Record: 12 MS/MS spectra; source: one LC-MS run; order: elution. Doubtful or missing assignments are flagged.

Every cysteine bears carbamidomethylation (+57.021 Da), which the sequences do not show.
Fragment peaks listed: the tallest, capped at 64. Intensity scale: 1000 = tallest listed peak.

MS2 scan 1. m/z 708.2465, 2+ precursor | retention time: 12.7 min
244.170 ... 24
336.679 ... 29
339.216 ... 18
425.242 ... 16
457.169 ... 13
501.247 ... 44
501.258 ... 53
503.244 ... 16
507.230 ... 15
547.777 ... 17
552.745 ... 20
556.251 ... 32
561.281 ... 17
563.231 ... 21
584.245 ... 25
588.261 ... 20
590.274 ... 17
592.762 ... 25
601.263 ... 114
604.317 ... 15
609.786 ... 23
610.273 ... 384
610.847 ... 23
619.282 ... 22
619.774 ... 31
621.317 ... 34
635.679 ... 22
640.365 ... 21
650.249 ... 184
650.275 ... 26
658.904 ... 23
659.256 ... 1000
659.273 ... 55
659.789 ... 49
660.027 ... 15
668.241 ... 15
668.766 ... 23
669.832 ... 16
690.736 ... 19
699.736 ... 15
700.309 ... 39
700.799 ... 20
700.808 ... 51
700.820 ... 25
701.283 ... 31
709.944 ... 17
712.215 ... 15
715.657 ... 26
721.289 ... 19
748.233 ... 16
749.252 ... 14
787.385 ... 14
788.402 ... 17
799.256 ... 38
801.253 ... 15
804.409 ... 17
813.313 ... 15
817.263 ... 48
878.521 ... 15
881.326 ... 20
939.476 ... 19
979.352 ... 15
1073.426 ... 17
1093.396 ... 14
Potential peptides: no peptide assigned

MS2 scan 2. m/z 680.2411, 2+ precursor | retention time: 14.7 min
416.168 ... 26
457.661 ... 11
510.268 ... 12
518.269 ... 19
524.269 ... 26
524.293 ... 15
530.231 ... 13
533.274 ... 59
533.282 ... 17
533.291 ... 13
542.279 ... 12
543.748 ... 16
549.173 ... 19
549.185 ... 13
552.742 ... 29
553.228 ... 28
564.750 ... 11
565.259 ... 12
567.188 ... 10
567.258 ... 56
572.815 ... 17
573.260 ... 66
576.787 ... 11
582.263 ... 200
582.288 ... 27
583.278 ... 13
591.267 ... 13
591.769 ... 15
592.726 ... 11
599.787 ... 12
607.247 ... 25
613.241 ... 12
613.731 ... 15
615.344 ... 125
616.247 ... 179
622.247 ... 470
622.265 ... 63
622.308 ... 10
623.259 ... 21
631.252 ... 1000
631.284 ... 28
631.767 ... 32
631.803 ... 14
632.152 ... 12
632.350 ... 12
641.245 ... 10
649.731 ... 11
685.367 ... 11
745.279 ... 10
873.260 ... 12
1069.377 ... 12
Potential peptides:
1. S(ph)SRS(ph)S(ph)PELTR	25%
2. SS(ph)RS(ph)S(ph)PELTR	20%
3. S(ph)S(ph)RSS(ph)PELTR	10%
These differ only in where the modification sits.
Ions assigned, assuming the first: y8(2+) 553.228 | y5 615.344 | parent-H3PO4(2+) 631.252 | b7-H3PO4 873.260

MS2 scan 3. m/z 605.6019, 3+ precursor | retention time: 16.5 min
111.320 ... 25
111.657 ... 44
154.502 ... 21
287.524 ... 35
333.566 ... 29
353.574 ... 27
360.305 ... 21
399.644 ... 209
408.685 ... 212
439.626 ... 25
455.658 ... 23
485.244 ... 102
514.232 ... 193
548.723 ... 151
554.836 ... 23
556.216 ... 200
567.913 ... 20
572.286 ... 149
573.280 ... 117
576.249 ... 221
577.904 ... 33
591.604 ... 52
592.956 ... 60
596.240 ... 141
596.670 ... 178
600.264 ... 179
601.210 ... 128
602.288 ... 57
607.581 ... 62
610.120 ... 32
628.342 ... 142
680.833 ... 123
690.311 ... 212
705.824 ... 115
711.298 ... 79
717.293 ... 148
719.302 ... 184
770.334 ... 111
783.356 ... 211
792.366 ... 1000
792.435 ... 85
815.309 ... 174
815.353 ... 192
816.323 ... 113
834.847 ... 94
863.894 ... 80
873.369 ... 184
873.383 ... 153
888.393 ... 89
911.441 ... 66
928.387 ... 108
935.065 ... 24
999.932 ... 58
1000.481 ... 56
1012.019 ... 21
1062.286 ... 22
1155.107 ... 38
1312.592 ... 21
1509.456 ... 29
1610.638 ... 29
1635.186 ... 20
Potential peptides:
1. ACSDRPTVIY(ph)SSNHK	99%
Modified residues: phosphorylation on Y10
Explained intensity: 36%
Protein's organism: Homo sapiens
Order not shown by the fragments: A1-C2, S3-T7, S12-H14
Ions assigned: y6-NH3(2+) 399.644 | y4 485.244 | y8(2+) 514.232 | y5 572.286 | b7-H2O 770.334 | y13-H2O(2+) 783.356 | y13(2+) 792.366 | y6 815.309 | b14(2+) 834.847 | y7 928.387 | b9 1000.481

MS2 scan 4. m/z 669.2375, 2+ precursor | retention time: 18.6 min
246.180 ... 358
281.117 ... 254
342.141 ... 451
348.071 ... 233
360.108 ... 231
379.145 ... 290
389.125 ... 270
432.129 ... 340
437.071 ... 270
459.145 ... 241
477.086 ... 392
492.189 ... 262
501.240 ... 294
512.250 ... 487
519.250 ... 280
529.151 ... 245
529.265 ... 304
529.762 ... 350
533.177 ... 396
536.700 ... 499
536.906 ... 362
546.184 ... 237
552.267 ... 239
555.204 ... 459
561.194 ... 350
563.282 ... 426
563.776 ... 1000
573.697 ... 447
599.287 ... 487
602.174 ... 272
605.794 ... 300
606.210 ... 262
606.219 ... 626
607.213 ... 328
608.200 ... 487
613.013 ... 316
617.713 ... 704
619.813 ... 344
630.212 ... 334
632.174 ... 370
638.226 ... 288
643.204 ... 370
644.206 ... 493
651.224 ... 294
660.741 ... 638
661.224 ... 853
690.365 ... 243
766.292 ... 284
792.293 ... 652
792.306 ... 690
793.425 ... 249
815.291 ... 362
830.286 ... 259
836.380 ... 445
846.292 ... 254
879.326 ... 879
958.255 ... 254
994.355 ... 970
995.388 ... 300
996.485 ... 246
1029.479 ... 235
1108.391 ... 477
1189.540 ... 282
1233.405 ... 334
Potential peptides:
1. NDNDSWDY(ph)TK	99%
Modified residues: phosphorylation on Y8
Explained intensity: 17%
Protein's organism: Homo sapiens
Order not shown by the fragments: N1-D2, D7-K10
Ions assigned: b4 459.145 | b5-NH3 529.151 | b5 546.184 | y4 606.219 | y5 792.293 | y6 879.326 | y7 994.355 | y8 1108.391

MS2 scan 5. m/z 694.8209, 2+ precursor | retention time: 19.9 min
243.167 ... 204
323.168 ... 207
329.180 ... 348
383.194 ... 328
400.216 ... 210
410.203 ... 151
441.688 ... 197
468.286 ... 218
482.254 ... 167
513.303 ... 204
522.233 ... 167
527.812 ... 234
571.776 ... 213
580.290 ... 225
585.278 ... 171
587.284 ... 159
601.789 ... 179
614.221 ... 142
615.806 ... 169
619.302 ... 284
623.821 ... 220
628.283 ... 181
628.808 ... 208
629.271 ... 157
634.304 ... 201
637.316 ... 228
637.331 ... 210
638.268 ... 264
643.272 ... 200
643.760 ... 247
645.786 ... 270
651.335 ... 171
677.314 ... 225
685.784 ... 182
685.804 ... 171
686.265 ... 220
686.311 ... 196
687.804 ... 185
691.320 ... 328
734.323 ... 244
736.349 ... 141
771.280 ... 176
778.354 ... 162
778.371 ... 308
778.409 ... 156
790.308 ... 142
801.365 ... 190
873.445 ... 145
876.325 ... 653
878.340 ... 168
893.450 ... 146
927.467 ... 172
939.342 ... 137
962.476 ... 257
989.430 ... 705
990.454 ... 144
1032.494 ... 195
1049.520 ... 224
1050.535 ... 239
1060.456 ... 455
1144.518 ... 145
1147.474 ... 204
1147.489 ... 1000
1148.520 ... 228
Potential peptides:
1. LQSALSSSTS(ph)AEK	20%
2. LQSALSSS(ph)TSAEK	20%
3. LQSALSS(ph)STSAEK	15%
4. LQSALSSST(ph)SAEK	5%
These differ only in where the modification sits.
Ions assigned, assuming the first: b3 329.180 | b4-NH3 383.194 | b4 400.216 | b5 513.303 | y12-H2O(2+) 629.271 | y12(2+) 638.268 | parent-H2O(2+) 685.804 | parent-NH3(2+) 686.311 | y7-H3PO4 691.320 | y7-H2O 771.280 | y8-H3PO4 778.354 | y8 876.325 | y10-H3PO4 962.476 | y9 989.430 | y11-H3PO4 1049.520 | y10 1060.456 | y11 1147.489

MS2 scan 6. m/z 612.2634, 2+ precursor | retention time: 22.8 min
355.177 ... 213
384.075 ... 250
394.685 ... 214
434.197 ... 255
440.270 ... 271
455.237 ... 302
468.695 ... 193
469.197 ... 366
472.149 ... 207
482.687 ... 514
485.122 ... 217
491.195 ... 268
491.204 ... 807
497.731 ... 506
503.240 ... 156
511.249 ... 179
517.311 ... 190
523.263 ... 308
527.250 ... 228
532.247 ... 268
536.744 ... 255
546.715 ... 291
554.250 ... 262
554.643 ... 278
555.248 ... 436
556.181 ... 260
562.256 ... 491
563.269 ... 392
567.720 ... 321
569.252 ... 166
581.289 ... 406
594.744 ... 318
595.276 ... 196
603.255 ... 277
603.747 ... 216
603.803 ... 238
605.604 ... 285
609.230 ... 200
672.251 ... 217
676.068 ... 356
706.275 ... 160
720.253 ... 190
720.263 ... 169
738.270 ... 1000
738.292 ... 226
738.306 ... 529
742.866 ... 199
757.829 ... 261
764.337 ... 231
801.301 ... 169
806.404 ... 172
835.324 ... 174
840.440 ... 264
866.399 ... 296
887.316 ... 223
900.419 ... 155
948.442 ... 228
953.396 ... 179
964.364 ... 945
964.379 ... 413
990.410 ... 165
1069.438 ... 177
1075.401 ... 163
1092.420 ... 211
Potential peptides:
1. SES(ph)PKEPEQL	85%
2. S(ph)ESPKEPEQL	10%
These differ only in where the modification sits.
Modified residues: phosphorylation on S3
Explained intensity: 37%
Order not shown by the fragments: S1-S3, P4-K5
Ions assigned, assuming the first: b3 384.075 | y8-H3PO4(2+) 455.237 | b8(2+) 482.687 | b9-H3PO4(2+) 497.731 | b5-H3PO4 511.249 | b9(2+) 546.715 | parent-H3PO4(2+) 563.269 | internal-PKEPE 581.289 | parent-H2O(2+) 603.255 | parent-NH3(2+) 603.747 | b5 609.230 | b6-H2O 720.263 | b6 738.270 | b7 835.324 | y7 840.440 | b8-H3PO4 866.399 | b8 964.364 | y8-NH3 990.410 | b9-NH3 1075.401 | b9 1092.420

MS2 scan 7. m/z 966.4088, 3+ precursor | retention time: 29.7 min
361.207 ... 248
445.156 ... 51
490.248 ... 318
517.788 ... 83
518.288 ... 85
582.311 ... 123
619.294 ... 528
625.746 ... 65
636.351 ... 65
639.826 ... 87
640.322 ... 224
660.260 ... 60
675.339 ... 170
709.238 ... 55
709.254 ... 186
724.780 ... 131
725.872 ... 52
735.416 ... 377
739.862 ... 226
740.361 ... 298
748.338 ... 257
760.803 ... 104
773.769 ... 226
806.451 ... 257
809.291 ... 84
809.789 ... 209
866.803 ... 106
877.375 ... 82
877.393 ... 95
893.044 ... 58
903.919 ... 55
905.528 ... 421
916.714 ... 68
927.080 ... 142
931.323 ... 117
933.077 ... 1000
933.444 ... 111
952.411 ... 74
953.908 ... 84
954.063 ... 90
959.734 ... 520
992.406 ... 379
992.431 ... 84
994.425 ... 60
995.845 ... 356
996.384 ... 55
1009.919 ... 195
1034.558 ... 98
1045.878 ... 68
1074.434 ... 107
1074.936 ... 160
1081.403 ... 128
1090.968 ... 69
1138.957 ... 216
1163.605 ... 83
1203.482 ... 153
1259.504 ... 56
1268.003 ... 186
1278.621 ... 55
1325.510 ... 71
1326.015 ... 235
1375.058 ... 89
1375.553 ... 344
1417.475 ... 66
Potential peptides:
1. FSPPEPGDTPTDEPDALY(ph)VACQGQPK with an M+1 precursor	20%
2. FSPPEPGDT(ph)PTDEPDALYVACQGQPK with an M+1 precursor	10%
3. FS(ph)PPEPGDTPTDEPDALYVACQGQPK with an M+1 precursor	10%
These differ only in where the modification sits.
Ions assigned, assuming the first: y15-NH3(2+) 877.375

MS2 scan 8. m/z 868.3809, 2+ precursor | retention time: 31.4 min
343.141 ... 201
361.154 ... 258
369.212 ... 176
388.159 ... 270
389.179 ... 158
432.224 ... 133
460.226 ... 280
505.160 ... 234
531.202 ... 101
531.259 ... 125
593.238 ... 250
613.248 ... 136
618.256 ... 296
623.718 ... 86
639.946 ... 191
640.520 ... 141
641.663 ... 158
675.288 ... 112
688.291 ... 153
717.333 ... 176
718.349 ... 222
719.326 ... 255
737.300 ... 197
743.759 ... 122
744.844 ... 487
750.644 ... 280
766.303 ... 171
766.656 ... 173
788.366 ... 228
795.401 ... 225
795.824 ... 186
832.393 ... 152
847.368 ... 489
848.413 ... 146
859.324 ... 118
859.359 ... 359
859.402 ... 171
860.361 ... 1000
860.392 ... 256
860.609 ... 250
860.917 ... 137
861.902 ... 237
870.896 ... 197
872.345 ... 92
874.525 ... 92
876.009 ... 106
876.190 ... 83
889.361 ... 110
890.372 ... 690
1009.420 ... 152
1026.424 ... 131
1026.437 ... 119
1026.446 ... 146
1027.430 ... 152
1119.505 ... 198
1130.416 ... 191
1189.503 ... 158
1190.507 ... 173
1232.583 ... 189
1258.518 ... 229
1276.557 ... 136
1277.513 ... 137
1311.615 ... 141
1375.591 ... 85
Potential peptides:
1. CSIVSYHGN(deam)VLY(ph)DK	45%
Ions assigned: b3-H2O 343.141 | b3 361.154 | internal-SYH 388.159 | b4 460.226 | y3 505.160 | y4 618.256 | y11(2+) 688.291 | y5 717.333 | y12(2+) 744.844 | y13(2+) 788.366 | b7 847.368 | parent-H2O(2+) 859.359 | y7-NH3 872.345 | y7 889.361 | y8-NH3 1009.420 | y8 1026.424 | y8 13C 1027.430 | y9 1189.503 | y9 13C 1190.507 | y10-H2O 1258.518 | y11 1375.591

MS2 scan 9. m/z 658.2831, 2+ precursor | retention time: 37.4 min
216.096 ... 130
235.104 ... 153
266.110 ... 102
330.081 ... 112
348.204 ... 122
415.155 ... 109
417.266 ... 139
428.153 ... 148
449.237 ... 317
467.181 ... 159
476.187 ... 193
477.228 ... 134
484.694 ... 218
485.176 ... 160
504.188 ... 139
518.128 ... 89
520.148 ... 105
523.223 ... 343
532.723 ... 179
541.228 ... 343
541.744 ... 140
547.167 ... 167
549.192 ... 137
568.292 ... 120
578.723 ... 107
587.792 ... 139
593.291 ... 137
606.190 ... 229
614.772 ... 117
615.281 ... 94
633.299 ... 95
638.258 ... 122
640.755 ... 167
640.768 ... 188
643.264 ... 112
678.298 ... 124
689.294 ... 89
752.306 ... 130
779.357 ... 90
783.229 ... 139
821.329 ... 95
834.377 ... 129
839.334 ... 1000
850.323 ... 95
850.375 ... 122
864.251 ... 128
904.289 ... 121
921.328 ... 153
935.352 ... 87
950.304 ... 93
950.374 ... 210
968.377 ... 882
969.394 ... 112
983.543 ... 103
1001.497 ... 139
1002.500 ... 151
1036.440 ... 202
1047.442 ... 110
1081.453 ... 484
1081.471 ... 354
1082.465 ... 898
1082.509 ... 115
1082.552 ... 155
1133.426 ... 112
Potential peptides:
1. SFLESNY(ph)FTK	99%
Modified residues: phosphorylation on Y7
Explained intensity: 42%
Protein's organism: Homo sapiens
Order not shown by the fragments: F8-K10
Ions assigned: b2 235.104 | a4 449.237 | y7-NH3(2+) 476.187 | b4 477.228 | y7(2+) 484.694 | y8-NH3(2+) 532.723 | y8(2+) 541.228 | internal-NY(ph)FT 606.190 | y9(2+) 614.772 | y4 638.258 | b6 678.298 | y5 752.306 | y6-H2O 821.329 | y6 839.334 | b7 921.328 | y7-H2O 950.374 | y7 968.377 | y8 1081.453

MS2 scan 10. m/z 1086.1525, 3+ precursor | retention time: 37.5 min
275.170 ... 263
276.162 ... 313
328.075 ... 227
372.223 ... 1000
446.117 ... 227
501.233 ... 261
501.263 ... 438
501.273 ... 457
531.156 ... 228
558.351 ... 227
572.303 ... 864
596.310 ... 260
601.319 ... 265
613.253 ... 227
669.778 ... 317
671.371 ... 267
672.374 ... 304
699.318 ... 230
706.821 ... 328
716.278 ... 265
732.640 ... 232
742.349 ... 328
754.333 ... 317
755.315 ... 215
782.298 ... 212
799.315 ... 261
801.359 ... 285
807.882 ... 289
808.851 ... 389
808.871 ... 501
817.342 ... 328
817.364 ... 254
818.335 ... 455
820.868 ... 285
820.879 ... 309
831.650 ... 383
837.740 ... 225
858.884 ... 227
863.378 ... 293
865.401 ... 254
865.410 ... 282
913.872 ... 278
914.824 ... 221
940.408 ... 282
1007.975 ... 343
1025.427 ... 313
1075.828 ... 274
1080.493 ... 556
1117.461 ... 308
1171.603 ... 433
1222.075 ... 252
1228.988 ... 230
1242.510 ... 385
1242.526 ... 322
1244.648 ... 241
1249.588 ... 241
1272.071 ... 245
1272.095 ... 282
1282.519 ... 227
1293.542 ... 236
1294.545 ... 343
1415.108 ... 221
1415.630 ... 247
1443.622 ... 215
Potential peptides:
1. TAQQN(deam)GDTPEAQGLDIT(ph)TYGESNLVAEPQK	80%
Ions assigned: y2 275.170 | y3 372.223 | y4 501.263 | y5 572.303 | y6 671.371 | b7 716.278 | b8-H2O 799.315 | y14(2+) 808.871 | b8 817.342 | y15(2+) 865.410 | y18(2+) 1007.975 | b10-H2O 1025.427 | parent-NH3(3+) 1080.493 | y11 1171.603 | b12 1242.526 | b13-NH3 1282.519

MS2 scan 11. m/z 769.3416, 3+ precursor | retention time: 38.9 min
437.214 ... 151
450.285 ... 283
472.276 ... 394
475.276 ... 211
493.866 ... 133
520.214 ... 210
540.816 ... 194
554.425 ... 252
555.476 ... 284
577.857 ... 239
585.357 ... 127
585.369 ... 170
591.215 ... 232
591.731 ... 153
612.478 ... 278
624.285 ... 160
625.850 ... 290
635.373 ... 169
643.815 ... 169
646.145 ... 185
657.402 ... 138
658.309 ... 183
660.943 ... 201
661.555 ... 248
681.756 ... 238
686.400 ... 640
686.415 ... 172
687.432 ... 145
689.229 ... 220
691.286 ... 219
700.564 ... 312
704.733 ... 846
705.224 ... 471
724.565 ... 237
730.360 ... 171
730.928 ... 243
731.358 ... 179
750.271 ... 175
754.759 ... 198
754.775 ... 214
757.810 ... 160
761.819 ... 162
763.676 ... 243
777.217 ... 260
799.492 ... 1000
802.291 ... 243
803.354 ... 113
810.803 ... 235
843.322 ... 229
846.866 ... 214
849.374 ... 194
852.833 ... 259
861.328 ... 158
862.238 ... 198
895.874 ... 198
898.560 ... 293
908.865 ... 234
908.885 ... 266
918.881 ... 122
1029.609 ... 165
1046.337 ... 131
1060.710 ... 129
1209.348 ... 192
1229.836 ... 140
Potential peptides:
1. S(ph)LHGDDQDSEDEVLTIPEVK	85%
2. SLHGDDQDS(ph)EDEVLTIPEVK	5%
These differ only in where the modification sits.
Modified residues: phosphorylation on S1
Explained intensity: 30%
Protein's organism: Homo sapiens
Order not shown by the fragments: S1-D6, Q7-E12, P17-K20
Ions assigned, assuming the first: y4 472.276 | y5 585.357 | b11-H3PO4(2+) 591.215 | y6 686.415 | b12(2+) 704.733 | b6 705.224 | b14-H3PO4(2+) 761.819 | y7 799.492 | b14-NH3(2+) 802.291 | b14(2+) 810.803 | b15(2+) 861.328 | y8 898.560 | b16-H2O(2+) 908.865

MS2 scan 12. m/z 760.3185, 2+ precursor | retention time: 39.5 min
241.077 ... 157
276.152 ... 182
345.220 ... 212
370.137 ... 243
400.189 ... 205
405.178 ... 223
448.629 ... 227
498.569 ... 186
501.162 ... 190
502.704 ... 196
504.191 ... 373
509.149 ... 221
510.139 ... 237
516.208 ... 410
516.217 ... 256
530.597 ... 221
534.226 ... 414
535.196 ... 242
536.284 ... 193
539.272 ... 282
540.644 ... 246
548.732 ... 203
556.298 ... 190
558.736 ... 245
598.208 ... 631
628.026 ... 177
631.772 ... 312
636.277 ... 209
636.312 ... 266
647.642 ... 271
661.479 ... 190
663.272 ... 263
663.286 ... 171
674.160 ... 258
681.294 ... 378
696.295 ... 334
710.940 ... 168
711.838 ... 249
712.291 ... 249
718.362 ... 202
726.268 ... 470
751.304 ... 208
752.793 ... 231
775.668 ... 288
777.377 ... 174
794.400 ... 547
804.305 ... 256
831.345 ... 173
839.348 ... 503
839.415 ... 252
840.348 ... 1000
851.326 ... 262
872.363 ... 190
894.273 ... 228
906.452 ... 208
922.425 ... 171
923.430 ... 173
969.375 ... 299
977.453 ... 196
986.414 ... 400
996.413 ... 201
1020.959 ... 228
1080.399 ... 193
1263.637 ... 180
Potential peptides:
1. EEFQFLQAQY(ph)H	60%
Ions assigned: internal-EFQ 405.178 | y3-NH3 510.139 | b4-H2O 516.208 | b4 534.226 | y4 598.208 | b5-H2O 663.272 | b5 681.294 | y5 726.268 | parent-H2O(2+) 751.304 | y6 839.348 | b7 922.425 | b7 13C 923.430 | y7 986.414

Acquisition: The sample was prepared from Homo sapiens. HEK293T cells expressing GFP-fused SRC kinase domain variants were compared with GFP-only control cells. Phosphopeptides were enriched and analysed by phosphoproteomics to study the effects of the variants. Experimental condition: strain: HEK293T; material: cell lysate; extract: TiO2 phosphopeptide enrichment. Protease: trypsin.